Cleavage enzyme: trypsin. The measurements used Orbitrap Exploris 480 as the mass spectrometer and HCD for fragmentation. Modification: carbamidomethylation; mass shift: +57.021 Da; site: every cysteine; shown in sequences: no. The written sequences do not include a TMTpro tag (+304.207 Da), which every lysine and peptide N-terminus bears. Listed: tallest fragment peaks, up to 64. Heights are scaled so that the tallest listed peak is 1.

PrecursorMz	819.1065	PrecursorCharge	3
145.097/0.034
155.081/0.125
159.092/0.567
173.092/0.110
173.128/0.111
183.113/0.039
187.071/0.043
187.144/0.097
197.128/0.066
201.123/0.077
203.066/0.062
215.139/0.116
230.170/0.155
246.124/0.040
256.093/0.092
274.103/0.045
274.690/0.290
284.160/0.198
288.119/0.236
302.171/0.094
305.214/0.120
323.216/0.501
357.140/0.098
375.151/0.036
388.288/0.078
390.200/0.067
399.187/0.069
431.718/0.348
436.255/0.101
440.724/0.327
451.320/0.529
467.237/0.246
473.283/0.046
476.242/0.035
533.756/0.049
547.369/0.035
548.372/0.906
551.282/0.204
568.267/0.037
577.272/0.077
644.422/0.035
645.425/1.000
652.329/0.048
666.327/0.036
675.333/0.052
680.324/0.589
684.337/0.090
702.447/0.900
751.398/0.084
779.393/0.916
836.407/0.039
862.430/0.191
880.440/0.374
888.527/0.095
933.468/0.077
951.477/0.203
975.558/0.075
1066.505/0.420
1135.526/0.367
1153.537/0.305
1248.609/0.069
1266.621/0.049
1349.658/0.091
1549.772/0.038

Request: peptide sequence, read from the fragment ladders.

Precursor at m/z 819.1065 and 3+, hence neutral mass 2454.298 Da.

y ladder as read from the C-terminus, with water plus a proton (19.018) as the base:
y1 451.320: +432.302 = K(+304.21)
y2 548.372: +97.052 = P
y3 645.425: +97.053 = P
y4 702.447: +57.022 = G
y5 888.527: +186.080 = W
y6 975.558: +87.031 = S
Beyond the last y ion, up to the whole peptide (MH+): 1479.75 = residues not identified by this step

Reading from the N-terminal end, the b series starts at a proton (1.007):
b1 436.255: +435.248 = M with the terminal +304.21
b2 551.282: +115.027 = D
b3 680.324: +129.042 = E
b4 779.393: +99.069 = V
b5 880.440: +101.047 = T
b6 951.477: +71.037 = A
b7 1066.505: +115.028 = D
b8 1153.537: +87.032 = S
b9 1266.621: +113.084 = L/I

Across the two ladders, b 1266.621 to the complement of y 975.558: 214.13 = possibly L/I + T

Sequence with mass gaps: MDEVTADSL<214.13>SWGPPK. Read L as L or I.

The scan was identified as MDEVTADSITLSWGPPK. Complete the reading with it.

Gap 214.13 -> TL (214.132)
The peptide's calculated mass is 2454.296 Da.

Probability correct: 0.99
Annotated peaks:
451.32: y1
548.37: y2
274.69: y2^2
645.43: y3
323.22: y3^2
702.45: y4
888.53: y5
975.56: y6
436.26: b1
551.28: b2
680.32: b3
779.39: b4
880.44: b5
951.48: b6
1066.51: b7
1153.54: b8
1266.62: b9
862.43: b5-H2O
933.47: b6-H2O
1135.53: b8-H2O
1248.61: b9-H2O
1349.66: b10-H2O
1549.77: b12-H2O
652.33: a3
751.40: a4
145.10: internal TA-CO
155.08: internal GP
173.09: internal TA
173.13: internal VT-CO
183.11: internal VT-H2O
187.07: internal AD
187.14: internal IT-CO
197.13: internal IT-H2O
201.12: internal VT
203.07: internal DS
215.14: internal IT
256.09: internal ADS-H2O
274.10: internal ADS
284.16: internal SIT-H2O
288.12: internal TAD
302.17: internal SIT
375.15: internal TADS
159.09: immonium W
305.21: tag ion